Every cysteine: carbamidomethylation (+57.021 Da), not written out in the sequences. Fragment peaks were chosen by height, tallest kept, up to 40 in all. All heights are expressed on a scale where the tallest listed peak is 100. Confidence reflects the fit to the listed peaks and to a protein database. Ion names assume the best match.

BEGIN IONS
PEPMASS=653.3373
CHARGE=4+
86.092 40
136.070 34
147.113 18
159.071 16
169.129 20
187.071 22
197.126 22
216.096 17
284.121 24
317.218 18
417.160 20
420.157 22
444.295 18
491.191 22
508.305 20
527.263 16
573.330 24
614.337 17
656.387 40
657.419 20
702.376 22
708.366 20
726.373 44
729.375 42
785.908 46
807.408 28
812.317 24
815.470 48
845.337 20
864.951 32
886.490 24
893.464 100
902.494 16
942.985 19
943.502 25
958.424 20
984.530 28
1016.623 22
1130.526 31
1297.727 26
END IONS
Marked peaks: 147.113 = y1+ | 317.218 = y3+ | 656.387 = y6+ | 984.530 = y9+ | 1297.727 = y12+ | 729.375 = y13++ | 785.908 = y14++ | 864.951 = y16++ | 893.464 = y17++ | 942.985 = y18++ | 187.071 = b2+ | 417.160 = b4+ | 726.373 = b7+ | 708.366 = b7-H2O+ | 216.096 = internal GSA
Best hit: GEETPVIVGSALCALEGRDPELGLK
Match confidence: confident, 99%
Formula: C112H188N30O39S
Mass error: -6.5 ppm
Explained intensity: 45%
Bond coverage: 12 of 24
Protein match: Elongation factor Tu, mitochondrial (TUFM, P49411)
Neutral mass: 2609.320 Da
Order not fixed by the main ion series: G1-E2, E3-T4, P5-I7, S10-A11, A14-E16, G17-D19, P20-L22, G23-L24

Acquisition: The sample derives from Homo sapiens. Tryptic digest of 4 µg cell lysate injected directly on a 2 m, 100 µm i.d. monolithic silica C18 capillary column; 8 h gradient at 500 nL/min; TripleTOF 5600; UniProt search, 1% FDR. Enzyme used for proteolysis: trypsin. Tandem mass spectra were obtained on TripleTOF 5600.